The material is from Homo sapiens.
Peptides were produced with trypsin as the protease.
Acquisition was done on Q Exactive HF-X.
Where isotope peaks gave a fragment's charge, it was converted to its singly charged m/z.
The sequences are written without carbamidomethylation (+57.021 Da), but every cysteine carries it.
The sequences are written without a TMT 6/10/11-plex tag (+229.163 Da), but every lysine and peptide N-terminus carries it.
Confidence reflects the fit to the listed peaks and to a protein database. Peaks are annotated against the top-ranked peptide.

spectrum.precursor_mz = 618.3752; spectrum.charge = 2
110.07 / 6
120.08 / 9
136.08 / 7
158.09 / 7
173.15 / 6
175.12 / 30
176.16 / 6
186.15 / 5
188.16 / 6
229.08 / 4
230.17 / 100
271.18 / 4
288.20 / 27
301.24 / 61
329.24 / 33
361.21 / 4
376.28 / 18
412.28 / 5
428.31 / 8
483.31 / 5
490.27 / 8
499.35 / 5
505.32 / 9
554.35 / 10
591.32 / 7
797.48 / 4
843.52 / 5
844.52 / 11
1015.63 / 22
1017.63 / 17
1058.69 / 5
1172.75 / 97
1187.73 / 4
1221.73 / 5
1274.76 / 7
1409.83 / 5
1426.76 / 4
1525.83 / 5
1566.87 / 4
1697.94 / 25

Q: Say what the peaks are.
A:
230.17	tag ion
301.24	a(1)
329.24	b(1)
376.28	y(1)
412.28	b(2)-CH4SO
483.31	b(3)-CH4SO
505.32	y(2)
554.35	b(4)-CH4SO
843.52	y(6)-CH4SO

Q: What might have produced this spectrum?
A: VM[+15.9949]AAIEK
Estimated confidence: 95%